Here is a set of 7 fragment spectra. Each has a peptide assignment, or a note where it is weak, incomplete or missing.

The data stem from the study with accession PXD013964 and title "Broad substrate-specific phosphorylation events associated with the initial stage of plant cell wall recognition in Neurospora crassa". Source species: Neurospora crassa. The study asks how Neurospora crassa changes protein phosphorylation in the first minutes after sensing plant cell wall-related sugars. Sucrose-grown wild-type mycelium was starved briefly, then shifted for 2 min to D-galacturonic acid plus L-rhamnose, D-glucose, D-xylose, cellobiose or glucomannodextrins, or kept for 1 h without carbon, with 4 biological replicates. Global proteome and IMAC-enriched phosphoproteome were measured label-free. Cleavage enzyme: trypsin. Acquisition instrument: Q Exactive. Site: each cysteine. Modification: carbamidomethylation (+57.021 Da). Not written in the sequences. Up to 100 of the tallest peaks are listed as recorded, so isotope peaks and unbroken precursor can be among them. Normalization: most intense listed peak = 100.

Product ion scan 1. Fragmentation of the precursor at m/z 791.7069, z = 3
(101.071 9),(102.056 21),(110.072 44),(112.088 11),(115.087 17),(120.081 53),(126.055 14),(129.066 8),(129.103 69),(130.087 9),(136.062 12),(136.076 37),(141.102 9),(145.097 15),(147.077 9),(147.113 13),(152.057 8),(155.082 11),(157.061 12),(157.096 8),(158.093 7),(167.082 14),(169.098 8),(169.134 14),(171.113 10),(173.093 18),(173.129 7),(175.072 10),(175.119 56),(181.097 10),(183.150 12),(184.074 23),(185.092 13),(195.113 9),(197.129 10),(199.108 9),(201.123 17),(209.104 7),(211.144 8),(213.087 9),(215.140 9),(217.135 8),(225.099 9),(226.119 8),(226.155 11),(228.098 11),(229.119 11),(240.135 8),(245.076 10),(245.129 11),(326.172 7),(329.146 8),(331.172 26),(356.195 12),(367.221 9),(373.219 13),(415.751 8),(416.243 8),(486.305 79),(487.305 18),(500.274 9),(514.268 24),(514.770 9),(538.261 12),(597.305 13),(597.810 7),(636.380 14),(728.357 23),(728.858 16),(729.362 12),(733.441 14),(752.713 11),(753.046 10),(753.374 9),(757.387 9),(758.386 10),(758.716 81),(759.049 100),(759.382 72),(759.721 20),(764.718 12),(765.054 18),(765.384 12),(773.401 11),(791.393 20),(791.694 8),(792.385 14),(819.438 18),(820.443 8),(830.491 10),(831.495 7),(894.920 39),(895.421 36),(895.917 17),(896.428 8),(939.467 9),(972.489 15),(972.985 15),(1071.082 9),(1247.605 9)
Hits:
#1 SSRPSLEGGRPS[Phospho]FDAFDLPTR isolated at M+1	probable, 90%
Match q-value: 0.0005 | Protein match: non-specific serine/threonine protein kinase (stk-38, Q7SBC1) | Residues: 637-657 | Species: Neurospora crassa | Order taken from the database: P4-E7, G8-R10, P11-D14, A15-D17, P19-T20
Peaks accounted for: 175.119 y1, 373.219 y3, 486.305 y4, 819.438 y7, 175.072 b2, 331.172 b3, 757.387 b7, 514.268 b10++, 158.093 y1-NH3, 356.195 y3-NH3, 1247.605 y11-H3PO4, 972.489 y18-H3PO4++, 157.061 b2-H2O, 597.305 b12-H3PO4++, 728.357 b14-H3PO4++, 894.920 b17-H3PO4++, 147.077 a2, 758.716 precursor-H3PO4+++, 326.172 int DLP, 102.056 imm E, 112.088 imm R-NH3, 120.081 imm F, 487.305 y4 M+1, 514.770 b10++ M+1, 597.810 b12-H3PO4++ M+1, 728.858 b14-H3PO4++ M+1, 729.362 b14-H3PO4++ M+2, 758.386 b7 M+1, 759.049 precursor-H3PO4+++ M+1, 759.382 precursor-H3PO4+++ M+2, 759.721 precursor-H3PO4+++ M+3, 820.443 y7 M+1, 895.421 b17-H3PO4++ M+1, 895.917 b17-H3PO4++ M+2, 972.985 y18-H3PO4++ M+1

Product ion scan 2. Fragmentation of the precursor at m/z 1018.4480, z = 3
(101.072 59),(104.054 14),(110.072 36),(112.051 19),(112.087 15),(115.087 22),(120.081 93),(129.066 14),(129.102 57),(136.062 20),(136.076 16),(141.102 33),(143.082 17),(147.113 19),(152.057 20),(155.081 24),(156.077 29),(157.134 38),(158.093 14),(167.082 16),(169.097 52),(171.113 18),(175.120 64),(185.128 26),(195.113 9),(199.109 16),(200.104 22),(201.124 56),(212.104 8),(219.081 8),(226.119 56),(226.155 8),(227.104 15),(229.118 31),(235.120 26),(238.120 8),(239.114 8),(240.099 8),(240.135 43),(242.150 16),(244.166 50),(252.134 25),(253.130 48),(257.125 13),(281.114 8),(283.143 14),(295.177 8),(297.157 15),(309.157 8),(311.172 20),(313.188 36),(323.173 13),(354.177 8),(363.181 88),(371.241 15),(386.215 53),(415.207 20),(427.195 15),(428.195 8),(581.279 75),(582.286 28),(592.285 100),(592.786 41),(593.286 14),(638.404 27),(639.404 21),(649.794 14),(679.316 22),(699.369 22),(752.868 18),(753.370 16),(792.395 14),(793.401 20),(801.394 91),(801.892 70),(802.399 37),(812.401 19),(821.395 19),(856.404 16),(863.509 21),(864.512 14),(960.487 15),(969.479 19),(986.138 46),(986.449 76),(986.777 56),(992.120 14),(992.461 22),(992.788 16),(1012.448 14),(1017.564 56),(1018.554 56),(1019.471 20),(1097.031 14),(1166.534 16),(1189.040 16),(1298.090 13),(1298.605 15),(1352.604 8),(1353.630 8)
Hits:
#1 MSADHYHGIATPAPPGAGGPQQSGNVS[Phospho]PGGR isolated at M+2	outside chance, 25%
#2 GGSGRPSPPNGY[Phospho]SAPYMNGGGRPSPPDGMR	outside chance, 25%
Peaks accounted for under the best match: 175.120 y1, 386.215 y4, 219.081 b2, 1012.448 b9, 1352.604 b13, 158.093 y1-NH3, 363.181 y8-H3PO4++, 812.401 y9-H3PO4, 752.868 y17-H3PO4++, 801.394 y18-H3PO4++, 1097.031 y24-NH3++, 1166.534 b11-H2O, 101.072 imm Q, 104.054 imm M, 110.072 imm H, 112.087 imm R-NH3, 136.076 imm Y, 753.370 y17-H3PO4++ M+1, 801.892 y18-H3PO4++ M+1, 802.399 y18-H3PO4++ M+2

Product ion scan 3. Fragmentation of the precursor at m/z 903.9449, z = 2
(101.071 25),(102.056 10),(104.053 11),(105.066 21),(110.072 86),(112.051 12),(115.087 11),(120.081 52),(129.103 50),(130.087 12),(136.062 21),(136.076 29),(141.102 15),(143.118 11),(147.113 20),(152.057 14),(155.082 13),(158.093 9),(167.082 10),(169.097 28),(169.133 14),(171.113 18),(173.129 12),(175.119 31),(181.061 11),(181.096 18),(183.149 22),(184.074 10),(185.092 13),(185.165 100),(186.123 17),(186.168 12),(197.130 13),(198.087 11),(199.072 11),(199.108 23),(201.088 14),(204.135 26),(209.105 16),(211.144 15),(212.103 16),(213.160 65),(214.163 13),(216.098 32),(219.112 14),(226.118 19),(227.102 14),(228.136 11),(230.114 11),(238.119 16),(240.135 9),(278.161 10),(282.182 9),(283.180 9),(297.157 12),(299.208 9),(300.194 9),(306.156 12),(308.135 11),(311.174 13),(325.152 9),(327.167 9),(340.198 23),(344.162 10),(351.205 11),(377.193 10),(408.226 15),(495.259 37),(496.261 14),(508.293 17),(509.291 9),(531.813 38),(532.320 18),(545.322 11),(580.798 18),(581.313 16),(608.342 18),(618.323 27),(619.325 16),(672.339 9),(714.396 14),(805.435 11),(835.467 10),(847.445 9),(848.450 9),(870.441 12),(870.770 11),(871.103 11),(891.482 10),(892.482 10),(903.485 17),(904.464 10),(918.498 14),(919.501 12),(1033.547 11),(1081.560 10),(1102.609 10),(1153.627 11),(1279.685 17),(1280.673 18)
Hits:
#1 LVSQPTYAS[Phospho]GLISGFGK isolated at M+2	probable, 90%
Protein match: Mitochondrial phosphate carrier protein (NCU05390, Q1K8S4) | Residues: 155-171 | Species: Neurospora crassa | Order taken from the database: L1-V2, Q4-L11
Peaks accounted for: 147.113 y1, 204.135 y2, 351.205 y3, 408.226 y4, 495.259 y5, 608.342 y6, 213.160 b2, 300.194 b3, 129.103 y1-H2O, 130.087 y1-NH3, 186.123 y2-H2O, 918.498 y10-H3PO4, 1081.560 y11-H3PO4, 1279.685 y13-H3PO4, 282.182 b3-H2O, 185.165 a2, 327.167 int QPT, 101.071 imm Q, 120.081 imm F, 136.076 imm Y, 186.168 a2 M+1, 214.163 b2 M+1, 496.261 y5 M+1, 919.501 y10-H3PO4 M+1

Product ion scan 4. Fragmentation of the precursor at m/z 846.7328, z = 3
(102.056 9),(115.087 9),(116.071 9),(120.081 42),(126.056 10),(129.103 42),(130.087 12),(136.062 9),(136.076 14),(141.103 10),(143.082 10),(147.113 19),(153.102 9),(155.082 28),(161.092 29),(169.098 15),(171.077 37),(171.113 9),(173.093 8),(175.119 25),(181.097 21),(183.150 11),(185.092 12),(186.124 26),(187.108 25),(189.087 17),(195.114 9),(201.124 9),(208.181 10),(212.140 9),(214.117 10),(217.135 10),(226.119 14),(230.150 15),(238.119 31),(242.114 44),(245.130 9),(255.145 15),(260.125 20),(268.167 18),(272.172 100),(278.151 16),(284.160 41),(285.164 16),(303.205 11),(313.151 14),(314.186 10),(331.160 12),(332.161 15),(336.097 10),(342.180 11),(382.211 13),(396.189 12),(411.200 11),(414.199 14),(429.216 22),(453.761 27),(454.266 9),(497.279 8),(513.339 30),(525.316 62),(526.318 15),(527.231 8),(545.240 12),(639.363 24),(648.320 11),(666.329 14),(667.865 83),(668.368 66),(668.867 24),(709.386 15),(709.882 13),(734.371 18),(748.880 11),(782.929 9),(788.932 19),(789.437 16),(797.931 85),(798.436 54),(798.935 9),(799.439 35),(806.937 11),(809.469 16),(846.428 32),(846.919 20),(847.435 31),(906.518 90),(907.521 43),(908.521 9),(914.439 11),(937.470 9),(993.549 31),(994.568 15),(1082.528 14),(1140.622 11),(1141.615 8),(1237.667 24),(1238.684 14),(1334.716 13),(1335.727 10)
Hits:
#1 TSAATM[Oxidation]SSNPGT[Phospho]PPFSPGLNPGVPR isolated at M+2	probable, 85%
Protein match: DUF1688-domain-containing protein (NCU01240, V5IMX0) | Residues: 48-72 | Species: Neurospora crassa | Order taken from the database: T1-S2, T5-T12, G18-L19, P21-G22
Peaks accounted for: 175.119 y1, 272.172 y2, 186.124 y3++, 525.316 y5, 639.363 y6, 809.469 y8, 906.518 y9, 453.761 y9++, 993.549 y10, 497.279 y10++, 1140.622 y11, 1237.667 y12, 1334.716 y13, 667.865 y13++, 189.087 b2, 260.125 b3, 331.160 b4, 255.145 y2-NH3, 709.386 y14-H3PO4++, 171.077 b2-H2O, 242.114 b3-H2O, 313.151 b4-H2O, 414.199 b5-H2O, 161.092 a2, 115.087 int AA-CO, 143.082 int AA, 155.082 int PG, 171.113 int GL, 173.093 int AT, 185.092 int SP, 195.114 int PP, 217.135 int PF-CO, 245.130 int PF, 268.167 int PGL, 332.161 int PFS, 336.097 int PGT[Phospho], 342.180 int PPF, 382.211 int PGLN, 429.216 int PPFS, 120.081 imm F, 454.266 y9++ M+1, 526.318 y5 M+1, 668.368 y13++ M+1, 668.867 y13++ M+2, 709.882 y14-H3PO4++ M+1, 907.521 y9 M+1, 908.521 y9 M+2, 1335.727 y13 M+1

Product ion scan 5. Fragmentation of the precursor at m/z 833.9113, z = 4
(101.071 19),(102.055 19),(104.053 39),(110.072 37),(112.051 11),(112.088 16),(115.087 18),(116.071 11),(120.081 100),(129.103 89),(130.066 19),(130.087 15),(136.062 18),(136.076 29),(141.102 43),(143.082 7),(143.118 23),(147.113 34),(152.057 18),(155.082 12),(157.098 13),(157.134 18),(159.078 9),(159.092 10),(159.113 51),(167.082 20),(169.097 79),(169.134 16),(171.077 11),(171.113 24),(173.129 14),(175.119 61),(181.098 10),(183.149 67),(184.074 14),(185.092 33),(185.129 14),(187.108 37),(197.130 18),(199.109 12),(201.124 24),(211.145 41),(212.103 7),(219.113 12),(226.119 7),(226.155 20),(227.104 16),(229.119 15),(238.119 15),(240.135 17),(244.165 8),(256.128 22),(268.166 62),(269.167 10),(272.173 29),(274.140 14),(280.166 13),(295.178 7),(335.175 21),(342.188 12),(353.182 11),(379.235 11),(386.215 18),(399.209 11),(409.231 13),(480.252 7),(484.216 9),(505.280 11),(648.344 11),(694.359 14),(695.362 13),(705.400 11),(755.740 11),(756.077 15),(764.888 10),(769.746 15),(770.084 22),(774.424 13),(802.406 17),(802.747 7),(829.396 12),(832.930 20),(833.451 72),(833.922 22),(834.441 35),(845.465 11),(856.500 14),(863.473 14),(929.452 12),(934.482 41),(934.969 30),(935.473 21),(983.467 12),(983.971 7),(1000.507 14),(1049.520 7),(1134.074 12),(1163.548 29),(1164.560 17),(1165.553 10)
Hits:
#1 SVSPAPSMPLPAVMPIEAS[Phospho]PKPHSSSYGLGMK isolated at M+2	probable, 90%
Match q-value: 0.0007 | Protein match: Chromatin assembly factor 1 protein (cac-2, Q7SGQ8) | Residues: 289-320 | Species: Neurospora crassa | Order taken from the database: S1-V2, P4-M14, P15-K21, P22-H23, S24-Y27, G28-L29, G30-M31
Peaks accounted for: 147.113 y1, 335.175 y3, 505.280 y5, 929.452 y9, 1163.548 y11, 983.467 y18++, 187.108 b2, 274.140 b3, 129.103 y1-H2O, 130.087 y1-NH3, 764.888 y15-H3PO4++, 829.396 y16-H3PO4++, 934.482 y18-H3PO4++, 1049.520 y20-H3PO4++, 169.097 b2-H2O, 256.128 b3-H2O, 353.182 b4-H2O, 159.113 a2, 268.166 int PAV, 342.188 int MPL, 379.235 int PLPA, 399.209 int PAVM, 102.055 imm E, 104.053 imm M, 110.072 imm H, 136.076 imm Y, 269.167 int PAV M+1, 983.971 y18++ M+1, 1164.560 y11 M+1

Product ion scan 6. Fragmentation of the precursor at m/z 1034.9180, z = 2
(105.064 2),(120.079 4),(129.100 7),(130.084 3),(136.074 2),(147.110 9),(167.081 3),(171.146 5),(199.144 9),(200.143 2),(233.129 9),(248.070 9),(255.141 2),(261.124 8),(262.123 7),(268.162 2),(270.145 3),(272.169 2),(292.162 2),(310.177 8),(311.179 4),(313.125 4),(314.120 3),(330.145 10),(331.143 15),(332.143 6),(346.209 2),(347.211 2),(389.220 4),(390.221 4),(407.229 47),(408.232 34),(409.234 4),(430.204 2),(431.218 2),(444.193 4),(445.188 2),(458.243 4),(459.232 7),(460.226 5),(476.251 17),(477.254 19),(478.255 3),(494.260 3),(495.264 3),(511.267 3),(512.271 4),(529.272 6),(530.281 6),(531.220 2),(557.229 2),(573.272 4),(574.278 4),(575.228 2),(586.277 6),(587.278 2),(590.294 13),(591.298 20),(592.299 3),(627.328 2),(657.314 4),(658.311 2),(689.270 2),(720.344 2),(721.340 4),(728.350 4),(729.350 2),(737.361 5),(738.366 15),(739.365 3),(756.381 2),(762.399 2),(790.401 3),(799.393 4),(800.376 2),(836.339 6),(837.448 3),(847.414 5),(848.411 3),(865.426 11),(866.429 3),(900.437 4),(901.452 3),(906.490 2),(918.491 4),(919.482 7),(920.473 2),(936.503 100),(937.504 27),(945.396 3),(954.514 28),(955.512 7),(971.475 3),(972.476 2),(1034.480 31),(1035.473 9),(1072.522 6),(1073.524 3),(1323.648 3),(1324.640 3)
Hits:
#1 SCLT[Phospho]SSS[Phospho]ITATAAAGPCPR isolated at M+1	outside chance, 25%
#2 SCLT[Phospho]SS[Phospho]SITATAAAGPCPR isolated at M+1	outside chance, 20%
#3 SCLTS[Phospho]SS[Phospho]ITATAAAGPCPR isolated at M+1	outside chance, 15%
#4 SCLTS[Phospho]S[Phospho]SITATAAAGPCPR isolated at M+1	outside chance, 10%
Peaks accounted for under the best match: 272.169 y2, 586.277 y5, 657.314 y6, 728.350 y7, 799.393 y8, 900.437 y9, 971.475 y10, 1072.522 y11, 248.070 b2, 444.193 b4-H3PO4, 531.220 b5-H3PO4, 587.278 y5 M+1, 729.350 y7 M+1, 972.476 y10 M+1, 1073.524 y11 M+1

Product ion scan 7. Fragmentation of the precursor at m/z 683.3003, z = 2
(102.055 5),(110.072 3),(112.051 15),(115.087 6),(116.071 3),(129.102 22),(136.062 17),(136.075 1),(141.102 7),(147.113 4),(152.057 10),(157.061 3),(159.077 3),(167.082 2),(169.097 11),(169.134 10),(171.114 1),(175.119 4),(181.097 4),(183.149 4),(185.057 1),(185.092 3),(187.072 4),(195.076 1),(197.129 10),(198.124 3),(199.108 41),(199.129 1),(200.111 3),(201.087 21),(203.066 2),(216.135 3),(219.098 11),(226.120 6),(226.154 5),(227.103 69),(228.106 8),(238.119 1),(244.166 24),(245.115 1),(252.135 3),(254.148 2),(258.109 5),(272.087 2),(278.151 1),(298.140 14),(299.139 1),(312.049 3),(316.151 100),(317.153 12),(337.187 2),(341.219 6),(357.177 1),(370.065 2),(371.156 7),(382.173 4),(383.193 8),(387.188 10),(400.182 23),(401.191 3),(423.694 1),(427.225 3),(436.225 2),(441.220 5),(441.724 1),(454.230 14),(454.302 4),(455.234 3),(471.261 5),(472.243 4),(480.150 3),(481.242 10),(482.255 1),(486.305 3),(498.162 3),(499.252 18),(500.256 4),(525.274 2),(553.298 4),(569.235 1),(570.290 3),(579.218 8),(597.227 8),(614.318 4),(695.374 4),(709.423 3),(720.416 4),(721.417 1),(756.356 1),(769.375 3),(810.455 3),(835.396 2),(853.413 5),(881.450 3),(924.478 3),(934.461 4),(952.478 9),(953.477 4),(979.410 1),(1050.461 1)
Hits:
#1 SDS[Phospho]KVPVGEAPEA	uncertain, 55%
#2 S[Phospho]DSKVPVGEAPEA	uncertain, 40%
Protein match: Cell wall biogenesis protein phosphatase Ssd1 (gul-1, Q1K842) | Residues: 1297-1309 | Species: Neurospora crassa
Peaks accounted for under the best match: 219.098 y2, 316.151 y3, 387.188 y4, 769.375 y8, 203.066 b2, 370.065 b3, 498.162 b4, 597.227 b5, 979.410 b9, 1050.461 b10, 201.087 y2-H2O, 298.140 y3-H2O, 185.057 b2-H2O, 272.087 b3-H3PO4, 400.182 b4-H3PO4, 480.150 b4-H2O, 499.252 b5-H3PO4, 579.218 b5-H2O, 695.374 b7-H3PO4, 881.450 b9-H3PO4, 441.220 b9-H3PO4++, 952.478 b10-H3PO4, 525.274 b11-H3PO4++, 569.235 a5, 254.148 int PVG, 258.109 int GEA, 357.177 int VGEA, 383.193 int PVGE, 454.230 int PVGEA, 102.055 imm E, 317.153 y3 M+1, 441.724 b9-H3PO4++ M+1, 455.234 int PVGEA M+1, 500.256 b5-H3PO4 M+1, 953.477 b10-H3PO4 M+1